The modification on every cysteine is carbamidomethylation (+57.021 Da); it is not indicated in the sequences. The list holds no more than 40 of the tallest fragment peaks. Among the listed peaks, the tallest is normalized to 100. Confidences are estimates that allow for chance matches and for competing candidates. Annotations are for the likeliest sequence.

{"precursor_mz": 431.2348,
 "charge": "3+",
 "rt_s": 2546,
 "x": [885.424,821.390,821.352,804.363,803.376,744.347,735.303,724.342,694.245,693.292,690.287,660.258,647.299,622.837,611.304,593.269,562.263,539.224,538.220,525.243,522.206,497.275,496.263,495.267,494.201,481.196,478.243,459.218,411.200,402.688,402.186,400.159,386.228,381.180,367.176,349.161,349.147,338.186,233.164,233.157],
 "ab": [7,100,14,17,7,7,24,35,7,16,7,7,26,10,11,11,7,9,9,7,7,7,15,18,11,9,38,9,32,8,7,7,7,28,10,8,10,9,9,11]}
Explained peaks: y4 (495.27); y6 +ND (724.34); y7 +P (821.39); y7(2+) (411.20); y4-NH3 (478.24); y5-NH3 (593.27); y7-H2O (803.38); y7-NH3 (804.36); y7-H2O(2+) (402.19); y7-NH3(2+) (402.69); a2 (233.16); internal PNH (349.16)
Top hit: IFPIPNDPNHK
Match probability: 0.90
Precursor mass error: +8.1 ppm
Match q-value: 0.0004
Species: Flavobacterium johnsoniae

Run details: The sample is from Flavobacterium johnsoniae. Recorded for this sample: medium: CYE medium. Enzyme: trypsin. MS instrument: timsTOF Pro.